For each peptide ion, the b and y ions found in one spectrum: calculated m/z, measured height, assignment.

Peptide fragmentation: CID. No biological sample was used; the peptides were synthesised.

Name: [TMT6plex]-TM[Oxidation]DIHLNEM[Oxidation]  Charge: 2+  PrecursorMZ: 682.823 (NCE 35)
(295.096 : 60) y2
(409.139 : 180) y3
(422.215 : 220) b5^2
(478.253 : 40) b2
(478.757 : 180) b6^2
(517.718 : 20) y8^2
(522.223 : 200) y4
(535.779 : 360) b7^2
(593.280 : 659) b3
(600.300 : 999) b8^2
(659.282 : 180) y5
(706.364 : 270) b4
(772.366 : 480) y6
(843.423 : 450) b5
(956.507 : 490) b6
(1070.550 : 110) b7
(1199.593 : 20) b8

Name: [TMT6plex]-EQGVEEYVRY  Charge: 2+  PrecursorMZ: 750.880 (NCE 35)
(338.182 : 30) y2
(359.213 : 212) b1
(437.251 : 91) y3
(487.271 : 151) b2
(544.293 : 121) b3
(600.314 : 484) y4
(643.361 : 303) b4
(660.343 : 999) b9^2
(729.357 : 424) y5
(772.404 : 484) b5
(858.399 : 121) y6
(901.446 : 757) b6
(957.468 : 61) y7
(1014.489 : 212) y8
(1064.510 : 303) b7
(1142.548 : 212) y9
(1163.578 : 242) b8

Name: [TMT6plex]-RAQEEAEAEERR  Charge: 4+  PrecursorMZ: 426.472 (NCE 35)
(166.114 : 210) y2^2
(175.119 : 120) y1
(229.158 : 10) b2^2
(230.635 : 689) y3^2
(263.800 : 20) y6^3
(287.479 : 20) y7^3
(293.187 : 20) b3^2
(295.156 : 10) y4^2
(331.220 : 649) y2
(357.708 : 50) b4^2
(373.507 : 10) y9^3
(386.271 : 30) b1
(395.196 : 80) y6^2
(416.193 : 120) y10^3
(430.715 : 10) y7^2
(439.872 : 30) y11^3
(457.748 : 210) b6^2
(460.263 : 20) y3
(495.236 : 110) y8^2
(510.257 : 210) b11^3
(522.270 : 829) b7^2
(557.788 : 310) b8^2
(559.757 : 60) y9^2
(622.309 : 999) b9^2
(623.787 : 190) y10^2
(659.305 : 10) y11^2
(660.342 : 10) y5
(686.831 : 280) b10^2

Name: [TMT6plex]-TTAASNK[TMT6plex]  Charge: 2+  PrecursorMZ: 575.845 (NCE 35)
(331.218 : 450) b1
(360.216 : 40) y5^2
(376.276 : 649) y1
(432.266 : 340) b2
(490.319 : 290) y2
(503.303 : 919) b3
(648.388 : 769) y4
(661.372 : 220) b5
(719.425 : 689) y5
(775.415 : 300) b6
(820.473 : 999) y6

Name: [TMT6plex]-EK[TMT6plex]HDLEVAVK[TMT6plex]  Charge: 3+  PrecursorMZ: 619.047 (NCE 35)
(358.739 : 10) b2^2
(359.213 : 40) b1
(376.276 : 110) y1
(427.268 : 70) b3^2
(475.344 : 140) y2
(484.782 : 999) b4^2
(541.324 : 160) b5^2
(546.381 : 190) y3
(570.335 : 40) y8^2
(605.845 : 390) b6^2
(645.450 : 130) y4
(655.379 : 160) b7^2
(690.898 : 190) b8^2
(716.471 : 10) b2
(740.432 : 70) b9^2
(748.964 : 70) y9^2
(774.492 : 80) y5
(887.576 : 270) y6
(968.557 : 10) b4
(1002.603 : 30) y7

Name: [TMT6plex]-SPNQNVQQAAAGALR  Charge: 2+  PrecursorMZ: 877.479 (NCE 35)
(288.203 : 20) y2
(317.202 : 270) b1
(359.240 : 20) y3
(416.262 : 90) y4
(487.299 : 120) y5
(528.298 : 70) b3
(558.336 : 150) y6
(613.834 : 10) y12^2
(629.373 : 200) y7
(656.357 : 110) b4
(670.855 : 20) y13^2
(719.381 : 290) y14^2
(757.432 : 200) y8
(770.399 : 240) b5
(869.468 : 420) b6
(885.490 : 290) y9
(984.559 : 150) y10
(997.526 : 200) b7
(1098.601 : 250) y11
(1125.585 : 150) b8
(1196.622 : 150) b9
(1226.660 : 100) y12
(1267.659 : 170) b10
(1338.696 : 140) b11
(1340.703 : 70) y13
(1395.718 : 50) b12
(1437.756 : 999) y14
(1466.755 : 100) b13
(1579.839 : 160) b14

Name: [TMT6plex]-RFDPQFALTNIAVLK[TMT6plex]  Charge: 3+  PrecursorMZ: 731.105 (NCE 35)
(324.687 : 305) b3^2
(376.276 : 423) y1
(386.271 : 34) b1
(489.360 : 491) y2
(494.324 : 34) y7^2
(510.777 : 34) b6^2
(533.340 : 34) b2
(546.295 : 220) b7^2
(550.866 : 576) y8^2
(586.384 : 68) y9^2
(588.428 : 390) y3
(602.837 : 186) b8^2
(648.367 : 474) b3
(653.361 : 203) b9^2
(659.465 : 914) y4
(710.383 : 999) b10^2
(745.419 : 51) b4
(766.925 : 948) b11^2
(772.549 : 390) y5
(802.443 : 863) b12^2
(829.988 : 51) y13^2
(851.978 : 796) b13^2
(873.478 : 68) b5
(886.592 : 152) y6
(903.522 : 17) y14^2
(908.520 : 440) b14^2
(987.640 : 186) y7
(1020.546 : 51) b6
(1091.583 : 34) b7
(1100.724 : 51) y8
(1204.668 : 51) b8
(1305.715 : 68) b9
(1419.758 : 17) b10
(1543.941 : 85) y12

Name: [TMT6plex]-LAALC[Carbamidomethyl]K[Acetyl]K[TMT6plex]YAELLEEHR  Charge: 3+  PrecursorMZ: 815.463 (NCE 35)
(312.178 : 220) y2
(342.177 : 30) y5^2
(343.254 : 70) b1
(414.291 : 120) b2
(441.220 : 100) y3
(463.241 : 20) y7^2
(464.778 : 30) b6^2
(485.328 : 80) b3
(498.759 : 20) y8^2
(570.263 : 50) y4
(580.291 : 20) y9^2
(598.413 : 70) b4
(643.407 : 370) b7^2
(683.347 : 70) y5
(724.939 : 190) b8^2
(758.443 : 120) b5
(758.920 : 110) y10^2
(760.457 : 200) b9^2
(796.431 : 230) y6
(824.978 : 230) b10^2
(843.972 : 70) y11^2
(881.521 : 370) b11^2
(923.988 : 130) y12^2
(925.474 : 340) y7
(928.549 : 130) b6
(938.063 : 480) b12^2
(980.530 : 120) y13^2
(996.511 : 240) y8
(1002.584 : 539) b13^2
(1016.048 : 90) y14^2
(1051.567 : 430) y15^2
(1067.105 : 999) b14^2
(1135.635 : 200) b15^2
(1159.574 : 999) y9
(1285.807 : 30) b7
(1448.870 : 20) b8
(1648.950 : 20) b10
(1686.938 : 10) y11

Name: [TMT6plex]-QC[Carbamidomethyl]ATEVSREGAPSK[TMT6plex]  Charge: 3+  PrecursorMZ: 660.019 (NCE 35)
(280.684 : 132) y3^2
(358.229 : 132) b1
(376.276 : 191) y1
(463.308 : 88) y2
(487.285 : 73) y7^2
(518.259 : 103) b2
(530.801 : 132) y8^2
(560.361 : 867) y3
(580.335 : 940) y9^2
(581.298 : 353) b8^2
(589.297 : 279) b3
(631.398 : 338) y4
(644.857 : 485) y10^2
(645.819 : 514) b9^2
(674.330 : 103) b10^2
(688.419 : 220) y5
(690.344 : 88) b4
(695.380 : 147) y11^2
(709.848 : 279) b11^2
(730.899 : 206) y12^2
(801.891 : 88) b13^2
(810.914 : 999) y13^2
(817.462 : 235) y6
(819.387 : 514) b5
(918.455 : 191) b6
(1005.487 : 73) b7
(1161.588 : 15) b8
(1290.631 : 15) b9
(1418.690 : 29) b11

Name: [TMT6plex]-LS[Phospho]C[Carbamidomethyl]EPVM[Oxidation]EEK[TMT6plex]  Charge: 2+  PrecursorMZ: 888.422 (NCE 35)
(343.254 : 170) b1
(376.276 : 250) y1
(505.318 : 250) y2
(510.253 : 100) b2
(634.361 : 110) y3
(670.283 : 30) b3
(717.298 : 100) y9^2
(781.396 : 160) y4
(799.326 : 949) b4
(880.465 : 30) y5
(977.518 : 999) y6
(995.447 : 140) b6
(1106.560 : 130) y7
(1142.482 : 60) b7
(1266.591 : 430) y8
(1271.525 : 190) b8
(1400.568 : 160) b9
(1433.589 : 60) y9

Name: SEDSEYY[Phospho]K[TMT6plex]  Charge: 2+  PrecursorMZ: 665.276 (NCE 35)
(217.082 : 100) b2
(332.109 : 240) b3
(376.276 : 639) y1
(419.141 : 150) b4
(456.209 : 70) y4^2
(499.725 : 100) y5^2
(548.183 : 559) b5
(557.239 : 679) y6^2
(619.305 : 969) y2
(621.760 : 310) y7^2
(711.247 : 140) b6
(782.369 : 999) y3
(911.411 : 70) y4
(954.276 : 70) b7
(998.443 : 70) y5
(1113.470 : 30) y6

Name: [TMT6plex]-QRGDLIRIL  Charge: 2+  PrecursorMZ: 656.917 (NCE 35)
(343.693 : 60) b4^2
(358.229 : 30) b1
(400.255 : 20) y7^2
(401.287 : 40) y3
(456.777 : 40) b6^2
(478.306 : 20) y8^2
(514.371 : 639) y4
(534.827 : 519) b7^2
(571.351 : 40) b3
(591.369 : 410) b8^2
(627.455 : 999) y5
(686.378 : 769) b4
(742.482 : 20) y6
(799.462 : 140) b5
(912.546 : 60) b6
(955.605 : 10) y8